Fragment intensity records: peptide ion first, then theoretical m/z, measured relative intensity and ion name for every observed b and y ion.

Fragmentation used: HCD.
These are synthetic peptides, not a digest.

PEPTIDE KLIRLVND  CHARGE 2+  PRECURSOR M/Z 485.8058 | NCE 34
```text
842.509 100 "y7"
729.425 96 "y6"
248.088 24 "y2"
723.524 21 "b6"
616.341 17 "y5"
134.045 10 "y1"
419.287 8 "b7^2"
511.371 8 "b4"
624.456 8 "b5"
242.186 7 "b2"
362.266 6 "b6^2"
837.567 6 "b7"
312.731 3 "b5^2"
355.270 3 "b3"
256.189 2 "b4^2"
347.156 2 "y3"
```

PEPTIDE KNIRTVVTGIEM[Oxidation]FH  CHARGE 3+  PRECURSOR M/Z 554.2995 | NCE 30
```text
156.077 100 "y1"
766.898 51 "y13^2"
749.329 46 "y6"
406.261 43 "b7^2"
579.223 41 "y4"
850.376 41 "y7"
356.727 35 "b6^2"
811.515 27 "b7"
425.692 24 "y7^2"
456.785 24 "b8^2"
712.446 24 "b6"
303.145 22 "y2"
485.296 22 "b9^2"
541.838 16 "b10^2"
709.877 16 "y12^2"
969.584 14 "b9"
450.181 11 "y3"
606.359 11 "b11^2"
679.877 11 "b12^2"
692.307 11 "y5"
346.657 8 "y5^2"
653.335 5 "y11^2"
753.411 5 "b13^2"
912.562 5 "b8"
949.445 5 "y8"
375.168 3 "y6^2"
1082.668 3 "b10"
```

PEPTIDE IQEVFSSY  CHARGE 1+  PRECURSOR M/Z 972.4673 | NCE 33
```text
371.193 100 "b3"
242.150 72 "b2"
470.261 19 "b4"
269.113 10 "y2"
182.081 6 "y1"
356.145 4 "y3"
503.214 3 "y4"
617.329 3 "b5"
```

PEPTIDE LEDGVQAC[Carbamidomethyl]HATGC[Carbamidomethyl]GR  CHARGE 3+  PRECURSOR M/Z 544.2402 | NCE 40
```text
621.277 100 "y6"
550.240 81 "y5"
758.336 78 "y7"
989.404 69 "y9"
918.367 60 "y8"
243.134 32 "b2"
1117.463 29 "y10"
449.193 28 "y4"
379.672 26 "y7^2"
459.687 21 "y8^2"
175.119 19 "y1"
358.161 15 "b3"
495.206 7 "y9^2"
232.140 6 "y2"
559.235 6 "y10^2"
392.171 5 "y3"
```

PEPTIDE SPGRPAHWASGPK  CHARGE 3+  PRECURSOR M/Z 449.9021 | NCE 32
```text
645.336 100 "y6"
582.307 92 "y11^2"
630.833 77 "y12^2"
459.256 75 "y5"
703.363 61 "b7"
388.219 45 "y4"
566.305 39 "b6"
244.166 34 "y2"
552.770 34 "b11^2"
301.187 30 "y3"
445.225 30 "b8^2"
352.185 26 "b7^2"
480.744 21 "b9^2"
147.113 16 "y1"
391.701 13 "y7^2"
524.260 12 "b10^2"
950.484 12 "y9"
185.092 10 "b2"
323.171 10 "y6^2"
475.746 10 "y9^2"
398.215 9 "b4"
283.656 4 "b6^2"
242.114 3 "b3"
782.394 3 "y7"
```

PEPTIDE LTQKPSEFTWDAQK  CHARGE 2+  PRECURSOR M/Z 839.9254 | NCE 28
```text
1208.558 100 "y10"
275.171 8 "y2"
346.208 8 "y3"
461.235 8 "y4"
647.315 8 "y5"
668.830 8 "y11^2"
748.362 8 "y6"
783.383 8 "y13^2"
1333.642 8 "b11"
1336.653 8 "y11"
147.113 4 "y1"
343.198 4 "b3"
895.431 4 "y7"
```

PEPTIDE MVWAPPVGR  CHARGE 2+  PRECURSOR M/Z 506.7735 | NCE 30
```text
525.314 100 "y5"
782.431 58 "y7"
263.161 50 "y5^2"
596.352 37 "y6"
231.116 18 "b2"
417.195 16 "b3"
488.233 13 "b4"
175.119 6 "y1"
428.262 6 "y4"
391.719 3 "y7^2"
881.499 3 "y8"
```